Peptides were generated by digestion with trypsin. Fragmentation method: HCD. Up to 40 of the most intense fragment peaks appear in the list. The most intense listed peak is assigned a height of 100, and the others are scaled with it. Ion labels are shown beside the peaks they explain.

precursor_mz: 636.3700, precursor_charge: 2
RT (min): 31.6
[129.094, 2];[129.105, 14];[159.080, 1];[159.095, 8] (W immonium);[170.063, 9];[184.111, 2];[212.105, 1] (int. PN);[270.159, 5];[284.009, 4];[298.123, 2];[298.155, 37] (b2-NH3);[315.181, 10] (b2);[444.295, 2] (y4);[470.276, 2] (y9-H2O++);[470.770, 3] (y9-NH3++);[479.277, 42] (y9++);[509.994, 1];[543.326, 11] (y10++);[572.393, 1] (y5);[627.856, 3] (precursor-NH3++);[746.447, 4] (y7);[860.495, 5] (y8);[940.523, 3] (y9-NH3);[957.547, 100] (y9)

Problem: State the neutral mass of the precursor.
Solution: With 1.00728 as the proton mass, (m/z − 1.00728) × 2 = 1270.725 Da.

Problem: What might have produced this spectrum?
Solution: {"WKPNSSKVLGR": "high, 90%"}

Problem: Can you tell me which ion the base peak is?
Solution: Identity of m/z 957.547: y9 - the last 9 residues (PNSSKVLGR), charge 1+.

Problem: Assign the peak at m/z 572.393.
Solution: The m/z 572.393 peak is y5, meaning the last 5 residues (KVLGR), charge 1+.

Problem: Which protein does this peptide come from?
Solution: Cell division cycle-associated protein 3 (CDCA3, Q99618), residues 188 to 198.